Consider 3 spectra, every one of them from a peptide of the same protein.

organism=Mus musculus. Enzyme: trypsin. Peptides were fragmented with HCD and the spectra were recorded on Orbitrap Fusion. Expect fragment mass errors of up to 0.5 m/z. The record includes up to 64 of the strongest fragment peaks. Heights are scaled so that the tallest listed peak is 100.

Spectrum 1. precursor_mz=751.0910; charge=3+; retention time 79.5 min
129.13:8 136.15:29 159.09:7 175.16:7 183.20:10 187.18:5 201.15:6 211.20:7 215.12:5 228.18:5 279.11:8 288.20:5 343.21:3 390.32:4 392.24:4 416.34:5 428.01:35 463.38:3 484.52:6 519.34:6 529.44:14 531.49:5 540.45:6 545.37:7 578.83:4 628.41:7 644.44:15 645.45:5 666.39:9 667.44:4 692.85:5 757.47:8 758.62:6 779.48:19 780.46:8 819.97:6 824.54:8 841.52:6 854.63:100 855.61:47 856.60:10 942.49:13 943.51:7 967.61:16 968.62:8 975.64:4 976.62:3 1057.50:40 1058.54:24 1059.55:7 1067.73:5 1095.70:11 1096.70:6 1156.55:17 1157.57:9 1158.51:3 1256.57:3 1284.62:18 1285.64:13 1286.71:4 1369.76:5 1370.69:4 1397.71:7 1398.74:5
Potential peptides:
- SRFQFLYDVQLPIVEKIR - almost certain
Annotated peaks: 136.15 -> immonium Y, 175.16 -> y1, 288.20 -> y2, 390.32 -> b6++, 416.34 -> y3, 428.01 -> y7++, 484.52 -> y8++, 519.34 -> b4, 529.44 -> b8++ or y13+++, 545.37 -> y4, 578.83 -> b9++, 644.44 -> y5, 645.45 -> y5 13C, 666.39 -> b5, 667.44 -> b5 13C, 757.47 -> y6, 779.48 -> b6, 780.46 -> b6 13C, 854.63 -> y7, 855.61 -> y7 13C, 942.49 -> b7, 943.51 -> b7 13C, 967.61 -> y8, 968.62 -> y8 13C, 1057.50 -> b8, 1058.54 -> b8 13C, 1095.70 -> y9, 1096.70 -> y9 13C, 1156.55 -> b9, 1157.57 -> b9 13C, 1284.62 -> b10, 1285.64 -> b10 13C, 1397.71 -> b11, 1398.74 -> b11 13C

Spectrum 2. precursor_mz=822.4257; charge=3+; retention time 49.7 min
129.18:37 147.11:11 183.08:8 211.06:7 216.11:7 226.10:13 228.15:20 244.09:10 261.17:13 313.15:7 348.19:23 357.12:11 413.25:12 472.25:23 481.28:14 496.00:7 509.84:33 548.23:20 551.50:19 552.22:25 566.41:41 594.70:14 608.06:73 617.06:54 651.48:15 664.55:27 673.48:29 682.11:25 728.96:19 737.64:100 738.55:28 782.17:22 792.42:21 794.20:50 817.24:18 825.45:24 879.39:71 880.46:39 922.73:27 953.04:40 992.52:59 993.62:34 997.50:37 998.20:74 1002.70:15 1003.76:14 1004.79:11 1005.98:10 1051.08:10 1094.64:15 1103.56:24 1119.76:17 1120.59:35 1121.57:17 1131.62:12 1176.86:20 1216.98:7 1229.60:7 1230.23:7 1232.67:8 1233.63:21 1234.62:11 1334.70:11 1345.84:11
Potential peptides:
- INEDPRVHGLTLQISEDSLSNK - almost certain
Annotated peaks: 129.18 -> y1-H2O, 147.11 -> y1, 211.06 -> b2-NH3, 228.15 -> b2, 244.09 -> y2-NH3, 261.17 -> y2, 348.19 -> y3, 357.12 -> b3, 472.25 -> b4, 481.28 -> b8++, 509.84 -> b9++, 548.23 -> y5, 552.22 -> b5-NH3, 566.41 -> b10++, 608.06 -> b11-H2O++, 617.06 -> b11++, 664.55 -> b12-H2O++, 673.48 -> b12++, 737.64 -> b13++, 792.42 -> y7, 794.20 -> b14++, 879.39 -> y8, 880.46 -> y8 13C, 992.52 -> y9, 993.62 -> y9 13C, 997.50 -> y18++, 1119.76 -> y20++, 1120.59 -> y10, 1121.57 -> y10 13C, 1131.62 -> b10, 1176.86 -> y21++, 1232.67 -> b11, 1233.63 -> y11, 1234.62 -> y11 13C, 1334.70 -> y12, 1345.84 -> b12

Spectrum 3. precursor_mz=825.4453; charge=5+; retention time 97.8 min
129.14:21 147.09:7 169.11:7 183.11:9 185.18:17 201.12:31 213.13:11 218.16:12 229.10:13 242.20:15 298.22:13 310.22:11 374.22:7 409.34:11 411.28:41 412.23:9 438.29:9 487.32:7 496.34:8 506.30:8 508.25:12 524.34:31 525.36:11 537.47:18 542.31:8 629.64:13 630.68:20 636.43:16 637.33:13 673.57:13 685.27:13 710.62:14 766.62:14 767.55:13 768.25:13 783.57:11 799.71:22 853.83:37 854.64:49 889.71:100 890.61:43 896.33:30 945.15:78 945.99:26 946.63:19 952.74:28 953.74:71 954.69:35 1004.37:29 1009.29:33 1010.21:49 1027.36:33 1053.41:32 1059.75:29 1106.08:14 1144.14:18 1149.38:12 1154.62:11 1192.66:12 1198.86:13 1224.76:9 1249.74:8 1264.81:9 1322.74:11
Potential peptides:
- EVLSLLQEKNPAFKPVLVVIQAGDDNLMKDMNQNLAK - almost certain
Annotated peaks: 129.14 -> y1-H2O, 147.09 -> y1, 201.12 -> a2, 218.16 -> y2, 229.10 -> b2, 411.28 -> b4-H2O, 412.23 -> b4-H2O 13C, 524.34 -> b5-H2O, 525.36 -> b5-H2O 13C, 542.31 -> b5, 710.62 -> y12++, 783.57 -> b7, 799.71 -> b14++, 853.83 -> y15++, 889.71 -> y16++, 953.74 -> y17++ or b17++, 1010.21 -> y18++, 1053.41 -> b19++, 1059.75 -> y19++, 1154.62 -> b10, 1192.66 -> y10, 1322.74 -> b12

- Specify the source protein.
  Monofunctional C1-tetrahydrofolate synthase, mitochondrial (Mthfd1l, Q3V3R1).

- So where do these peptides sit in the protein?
  EVLSLLQEKNPAFKPVLVVIQAGDDNLMKDMNQNLAK (83-119), INEDPRVHGLTLQISEDSLSNK (146-167), SRFQFLYDVQLPIVEKIR (852-869).

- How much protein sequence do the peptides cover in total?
  A total of 77 of 977 residues (8%).